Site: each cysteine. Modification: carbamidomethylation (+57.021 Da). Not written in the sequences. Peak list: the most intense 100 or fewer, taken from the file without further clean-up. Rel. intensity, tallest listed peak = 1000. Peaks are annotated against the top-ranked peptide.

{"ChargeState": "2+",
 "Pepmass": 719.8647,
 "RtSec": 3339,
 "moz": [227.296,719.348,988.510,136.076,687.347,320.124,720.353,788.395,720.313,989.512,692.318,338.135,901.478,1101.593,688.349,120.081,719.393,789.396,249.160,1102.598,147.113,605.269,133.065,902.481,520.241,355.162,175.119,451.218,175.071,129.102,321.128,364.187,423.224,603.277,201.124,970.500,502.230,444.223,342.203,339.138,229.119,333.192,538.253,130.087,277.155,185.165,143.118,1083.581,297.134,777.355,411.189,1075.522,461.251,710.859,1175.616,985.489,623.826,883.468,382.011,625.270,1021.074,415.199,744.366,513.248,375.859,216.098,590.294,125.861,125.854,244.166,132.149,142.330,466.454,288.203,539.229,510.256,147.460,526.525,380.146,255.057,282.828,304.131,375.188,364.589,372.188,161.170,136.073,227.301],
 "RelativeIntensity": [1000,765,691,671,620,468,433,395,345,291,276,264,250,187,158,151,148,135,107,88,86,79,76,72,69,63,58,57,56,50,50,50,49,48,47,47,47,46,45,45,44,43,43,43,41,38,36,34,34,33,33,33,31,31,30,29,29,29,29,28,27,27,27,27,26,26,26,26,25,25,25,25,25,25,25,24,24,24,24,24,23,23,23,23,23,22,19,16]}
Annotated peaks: y1 147.113 | y2 333.192 | y3 461.251 | y4 590.294 | y5 687.347 | y6 788.395 | y7 901.478 | y8 988.510 | y9 1101.593 | b2 175.071 | b3 338.135 | b4 451.218 | b5 538.253 | y1-H2O 129.102 | y1-NH3 130.087 | y3-NH3 444.223 | y7-H2O 883.468 | y8-H2O 970.500 | y9-H2O 1083.581 | y10-H2O++ 623.826 | b3-H2O 320.124 | b5-H2O 520.241 | a4 423.224 | a5 510.256 | p-H2O++ 710.859 | internal LS 201.124 | internal YL-CO 249.160 | internal YL 277.155 | internal PEQ 355.162 | internal SYL 364.187 | immonium Y 136.076 | b3-H2O M+1 321.128 | b3 M+1 339.138 | y5 M+1 688.349 | y6 M+1 789.396 | y7 M+1 902.481 | y8 M+1 989.512 | y9 M+1 1102.598
Ranked matches:
1. SSYLSLTPEQWK 99%
Formula: C66H99N15O21
Cleavages seen: 10 of 11
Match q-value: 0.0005
Order taken from the database: none

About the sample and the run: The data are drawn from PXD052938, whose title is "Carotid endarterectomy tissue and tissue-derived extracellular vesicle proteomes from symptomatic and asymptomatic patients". The specimen is from Homo sapiens. Proteolysis: trypsin. MS2 spectra: HCD, acquired on Orbitrap Exploris 480.